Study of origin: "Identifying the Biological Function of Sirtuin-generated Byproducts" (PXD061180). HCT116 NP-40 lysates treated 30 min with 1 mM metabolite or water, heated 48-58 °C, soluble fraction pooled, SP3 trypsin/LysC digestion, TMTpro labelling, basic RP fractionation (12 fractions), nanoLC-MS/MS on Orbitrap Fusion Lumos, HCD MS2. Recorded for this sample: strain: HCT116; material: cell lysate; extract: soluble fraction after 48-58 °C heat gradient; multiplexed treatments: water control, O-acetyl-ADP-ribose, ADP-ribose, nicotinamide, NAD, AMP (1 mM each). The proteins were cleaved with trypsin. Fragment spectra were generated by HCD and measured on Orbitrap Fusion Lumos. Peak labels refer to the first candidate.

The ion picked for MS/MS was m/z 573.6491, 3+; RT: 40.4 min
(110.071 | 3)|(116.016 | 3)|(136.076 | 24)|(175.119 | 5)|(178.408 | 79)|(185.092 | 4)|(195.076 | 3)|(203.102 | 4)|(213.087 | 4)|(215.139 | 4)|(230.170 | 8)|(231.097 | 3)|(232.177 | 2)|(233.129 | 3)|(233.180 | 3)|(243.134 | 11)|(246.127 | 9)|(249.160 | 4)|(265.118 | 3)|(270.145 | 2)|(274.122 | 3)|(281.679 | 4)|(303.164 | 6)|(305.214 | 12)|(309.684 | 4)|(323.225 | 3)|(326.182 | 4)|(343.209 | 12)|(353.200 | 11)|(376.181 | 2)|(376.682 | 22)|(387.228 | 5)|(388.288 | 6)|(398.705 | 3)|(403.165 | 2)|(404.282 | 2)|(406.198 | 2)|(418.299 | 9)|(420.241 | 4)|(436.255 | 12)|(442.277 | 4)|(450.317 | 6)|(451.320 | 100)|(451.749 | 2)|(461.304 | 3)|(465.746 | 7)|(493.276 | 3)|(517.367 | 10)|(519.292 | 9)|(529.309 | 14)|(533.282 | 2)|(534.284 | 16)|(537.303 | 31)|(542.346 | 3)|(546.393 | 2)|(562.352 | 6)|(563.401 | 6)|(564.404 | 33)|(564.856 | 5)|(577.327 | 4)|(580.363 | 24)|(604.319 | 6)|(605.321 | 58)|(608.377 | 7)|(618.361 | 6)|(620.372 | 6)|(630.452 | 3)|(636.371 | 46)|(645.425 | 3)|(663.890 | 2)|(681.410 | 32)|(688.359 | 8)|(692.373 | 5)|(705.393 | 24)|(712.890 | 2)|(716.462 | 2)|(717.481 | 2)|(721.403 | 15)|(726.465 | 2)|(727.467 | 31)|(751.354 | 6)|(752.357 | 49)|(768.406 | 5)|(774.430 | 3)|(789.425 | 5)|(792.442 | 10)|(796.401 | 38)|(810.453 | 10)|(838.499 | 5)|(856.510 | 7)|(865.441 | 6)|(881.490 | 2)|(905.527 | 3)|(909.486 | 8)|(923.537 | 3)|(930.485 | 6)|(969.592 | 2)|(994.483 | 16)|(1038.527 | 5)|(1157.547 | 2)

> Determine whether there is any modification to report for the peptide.
Yes, record a TMTpro tag on the N-terminus, carbamidomethylation on C4 and a TMTpro tag on K9.

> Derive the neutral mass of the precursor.
1717.925 Da. Working: subtract the proton mass 1.00728 from the m/z, then multiply by 3.

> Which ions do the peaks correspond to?
ion	m/z
y1 +K[TMTpro]	451.320
y2 +E	580.363
y3 +T	681.410
y4 +E	810.453
y5 +L	923.537
b1 +[TMTpro]-M	436.255
b2 +T	537.303
b3 +V	636.371
b4 +C[Carbamidomethyl]	796.401
b5 +L	909.486
b6 +E	1038.527
y2-18	562.352
y2-18^2+	281.679
y4-18	792.442
y5-18	905.527
y6-18^2+	533.282
b2-18	519.292
b3-18	618.361
a3	608.377
a4	768.406
a5	881.490
internal C[Carbamidomethyl]LE	403.165
whole tag	305.214

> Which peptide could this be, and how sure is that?
[TMTpro]-MTVC[Carbamidomethyl]LETEK[TMTpro] (confidence 99%)

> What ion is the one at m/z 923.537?
m/z 923.537: y5, the last 5 residues (LETEK), charge 1+.

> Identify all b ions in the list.
b1, b2, b3, b4, b5 and b6.

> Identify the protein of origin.
Biliverdin reductase A (BLVRA, P53004), residues 201 to 209.

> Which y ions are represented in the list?
y1, y2, y3, y4 and y5.